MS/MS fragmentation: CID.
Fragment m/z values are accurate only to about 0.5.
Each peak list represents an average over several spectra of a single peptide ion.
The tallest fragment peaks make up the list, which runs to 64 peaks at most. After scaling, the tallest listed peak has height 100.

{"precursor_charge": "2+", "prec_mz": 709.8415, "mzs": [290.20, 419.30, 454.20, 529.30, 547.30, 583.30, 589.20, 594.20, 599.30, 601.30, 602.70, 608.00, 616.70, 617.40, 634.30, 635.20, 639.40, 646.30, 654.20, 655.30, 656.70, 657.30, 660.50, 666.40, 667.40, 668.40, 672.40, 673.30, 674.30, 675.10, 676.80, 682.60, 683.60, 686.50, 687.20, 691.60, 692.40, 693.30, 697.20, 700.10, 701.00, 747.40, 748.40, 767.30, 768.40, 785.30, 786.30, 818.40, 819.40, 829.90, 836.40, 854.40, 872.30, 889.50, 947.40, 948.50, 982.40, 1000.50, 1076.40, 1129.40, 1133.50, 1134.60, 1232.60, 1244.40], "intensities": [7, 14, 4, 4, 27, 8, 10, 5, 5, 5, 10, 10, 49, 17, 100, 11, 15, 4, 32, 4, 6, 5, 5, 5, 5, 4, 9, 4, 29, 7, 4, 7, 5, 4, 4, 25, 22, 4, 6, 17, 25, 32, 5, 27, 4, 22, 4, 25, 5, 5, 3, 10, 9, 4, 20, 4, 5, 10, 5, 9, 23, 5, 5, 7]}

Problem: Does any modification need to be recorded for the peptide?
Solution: No.

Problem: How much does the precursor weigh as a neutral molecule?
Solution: The value is 1417.668 Da, the product of (m/z − 1.00728) and 2.

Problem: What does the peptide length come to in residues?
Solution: 13 residues long.

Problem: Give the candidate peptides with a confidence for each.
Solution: SVVGEEALSQEDR (confidence 99%)

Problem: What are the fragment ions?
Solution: y2 at 290.20 | y3 at 419.30 | b5-H2O at 454.20 | y4-H2O at 529.30 | y4 at 547.30 | b6-H2O at 583.30 | b6 at 601.30 | y11-H2O^2+ at 608.00 | y11^2+ at 616.70 | y5 at 634.30 | y5 isotope at 635.20 | y12^2+ at 666.40 | b7 at 672.40 | b7 isotope at 673.30 | parent-H2O^2+ at 701.00 | y6 at 747.40 | y6 isotope at 748.40 | b8-H2O at 767.30 | b8-H2O isotope at 768.40 | b8 at 785.30 | b8 isotope at 786.30 | y7 at 818.40 | y7 isotope at 819.40 | b9-H2O at 854.40 | b9 at 872.30 | y8 at 947.40 | y8 isotope at 948.50 | b10-H2O at 982.40 | b10 at 1000.50 | y9 at 1076.40 | b11 at 1129.40 | y10 at 1133.50 | y10 isotope at 1134.60 | y11 at 1232.60